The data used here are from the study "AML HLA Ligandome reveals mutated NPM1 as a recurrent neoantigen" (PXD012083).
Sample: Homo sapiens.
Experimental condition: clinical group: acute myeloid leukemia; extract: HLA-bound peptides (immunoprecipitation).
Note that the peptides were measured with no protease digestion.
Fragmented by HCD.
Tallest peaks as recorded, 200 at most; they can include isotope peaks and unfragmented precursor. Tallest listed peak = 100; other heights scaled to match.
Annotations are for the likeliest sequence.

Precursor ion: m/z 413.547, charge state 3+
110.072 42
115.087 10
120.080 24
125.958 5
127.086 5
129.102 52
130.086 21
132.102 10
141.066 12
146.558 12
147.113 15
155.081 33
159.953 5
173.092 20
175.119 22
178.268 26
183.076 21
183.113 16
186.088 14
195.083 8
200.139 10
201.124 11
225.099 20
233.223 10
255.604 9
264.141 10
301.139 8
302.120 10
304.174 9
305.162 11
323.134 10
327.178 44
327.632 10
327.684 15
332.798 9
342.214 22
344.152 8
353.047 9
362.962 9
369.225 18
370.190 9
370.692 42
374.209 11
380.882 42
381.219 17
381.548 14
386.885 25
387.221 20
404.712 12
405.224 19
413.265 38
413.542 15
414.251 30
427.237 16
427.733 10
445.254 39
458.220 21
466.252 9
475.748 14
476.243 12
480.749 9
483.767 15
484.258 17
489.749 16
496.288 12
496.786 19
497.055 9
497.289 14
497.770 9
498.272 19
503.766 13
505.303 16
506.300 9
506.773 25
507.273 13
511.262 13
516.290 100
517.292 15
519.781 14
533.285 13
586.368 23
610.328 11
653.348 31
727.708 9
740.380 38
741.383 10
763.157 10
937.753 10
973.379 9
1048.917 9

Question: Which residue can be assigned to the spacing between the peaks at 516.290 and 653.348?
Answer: The residue matching the gap of 137.058 is histidine (H), residue mass 137.059.

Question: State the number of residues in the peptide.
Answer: Length: 12 residues.

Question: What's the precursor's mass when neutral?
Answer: Taking the proton mass 1.00728 off the m/z and then multiplying by 3 gives 1237.619 Da.

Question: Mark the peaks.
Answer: y1 = 175.119, y3 = 374.209, y4 = 445.254, y5 = 516.290, y6 = 653.348, y6(2+) = 327.178, y7 = 740.380, y7(2+) = 370.692, y8(2+) = 427.237, y9(2+) = 484.258, y10(2+) = 519.781, y9-NH3(2+) = 475.748, y10-NH3(2+) = 511.262, b2-H2O = 183.076, a2 = 173.092, Imm-H = 110.072, y5 isotope = 517.292, y7 isotope = 741.383

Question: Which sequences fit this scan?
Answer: {"EAANLSHAAAQR": "99%"}

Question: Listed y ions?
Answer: y1, y3, y4, y5, y6, y7, y8, y9 and y10.